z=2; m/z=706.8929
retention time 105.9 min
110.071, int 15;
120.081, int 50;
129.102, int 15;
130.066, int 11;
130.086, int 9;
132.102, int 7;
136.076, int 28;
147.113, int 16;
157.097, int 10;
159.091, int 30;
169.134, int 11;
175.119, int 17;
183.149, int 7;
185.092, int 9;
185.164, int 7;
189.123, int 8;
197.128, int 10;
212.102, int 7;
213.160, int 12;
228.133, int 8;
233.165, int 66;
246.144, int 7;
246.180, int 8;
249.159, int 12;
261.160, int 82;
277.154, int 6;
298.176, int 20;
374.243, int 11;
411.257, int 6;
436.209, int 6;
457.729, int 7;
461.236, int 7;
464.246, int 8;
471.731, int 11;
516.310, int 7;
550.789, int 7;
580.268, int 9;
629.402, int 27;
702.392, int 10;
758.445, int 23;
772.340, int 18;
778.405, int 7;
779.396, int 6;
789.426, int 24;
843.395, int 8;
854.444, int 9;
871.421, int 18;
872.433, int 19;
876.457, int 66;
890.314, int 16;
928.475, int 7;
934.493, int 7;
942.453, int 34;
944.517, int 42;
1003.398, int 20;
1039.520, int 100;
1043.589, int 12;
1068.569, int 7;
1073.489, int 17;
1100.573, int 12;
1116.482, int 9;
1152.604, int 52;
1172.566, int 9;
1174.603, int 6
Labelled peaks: 175.119 y1+, 516.310 y4+, 702.392 y5+, 789.426 y6+, 876.457 y7+, 1039.520 y8+, 1152.604 y9+, 261.160 b2+, 374.243 b3+, 233.165 a2+, 185.164 internal VL-CO, 213.160 internal VL, 249.159 internal IY-CO, 277.154 internal IY, 120.081 imm F, 136.076 imm Y, 159.091 imm W
Peptide: LFIYSSWEVLR - high, 90%
Modified residues: none
Precursor error: +15.0 ppm
Share of listed intensity explained: 50%
Bonds covered: 7 of 10
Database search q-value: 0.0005
From protein: 1,4-alpha-glucan branching enzyme (Gbe1, A0A0G2JTB2)
Protein positions: 326-336
Order taken from the database: L1-F2, E8-L10

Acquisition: Species: Rattus norvegicus. The sample: strain: BXH6 recombinant inbred; material: liver; genotype: wild type. Protease: trypsin. Setup: Orbitrap Exploris 480, HCD.